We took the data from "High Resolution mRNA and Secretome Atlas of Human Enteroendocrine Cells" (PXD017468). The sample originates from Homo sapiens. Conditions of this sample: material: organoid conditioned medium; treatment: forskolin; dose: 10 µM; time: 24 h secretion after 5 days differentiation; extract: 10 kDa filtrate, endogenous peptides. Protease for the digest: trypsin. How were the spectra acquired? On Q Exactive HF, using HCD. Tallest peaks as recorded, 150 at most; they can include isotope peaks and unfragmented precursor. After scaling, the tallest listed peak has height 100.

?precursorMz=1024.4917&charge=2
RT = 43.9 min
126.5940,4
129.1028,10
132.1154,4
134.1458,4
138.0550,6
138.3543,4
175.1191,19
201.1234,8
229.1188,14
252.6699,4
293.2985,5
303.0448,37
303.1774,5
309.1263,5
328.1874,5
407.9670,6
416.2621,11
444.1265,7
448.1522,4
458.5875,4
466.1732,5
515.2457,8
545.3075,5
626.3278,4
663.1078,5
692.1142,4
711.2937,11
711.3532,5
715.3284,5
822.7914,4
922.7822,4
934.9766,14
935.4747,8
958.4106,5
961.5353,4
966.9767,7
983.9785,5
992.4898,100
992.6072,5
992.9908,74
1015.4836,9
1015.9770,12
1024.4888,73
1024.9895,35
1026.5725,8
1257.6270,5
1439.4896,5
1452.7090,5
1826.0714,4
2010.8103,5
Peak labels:
175.1191  y1
201.1234  a2
229.1188  b2
303.1774  y2
416.2621  y3
515.2457  b5
545.3075  y4
715.3284  b7
934.9766  y16-CH4SO 2+
935.4747  y16-CH4SO 2+ M+1
958.4106  b9
961.5353  y7
966.9767  y16 2+
992.4898  precursor-CH4SO 2+
992.9908  precursor-CH4SO 2+ M+1
1015.4836  precursor-H2O 2+
1015.9770  precursor-H2O 2+ M+1
1024.4888  precursor 2+
1024.9895  precursor 2+ M+1
1026.5725  y8-CH4SO
Possible peptides:
* DLSQAAEQDEM[+15.9949]RLELQR (prob. 0.99)
Modified residues: oxidation on M11 | Formula: C82H138N26O33S | Calculated mass: 2046.9640 Da | Error: +2.3 ppm | Explained intensity: 70% | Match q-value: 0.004 | Protein: Somatostatin (SST, P61278) | Residues: 72-88 | Protein's organism: Homo sapiens | Order not shown by the fragments: S3-A5, A6-E7, Q8-D9, M11-L13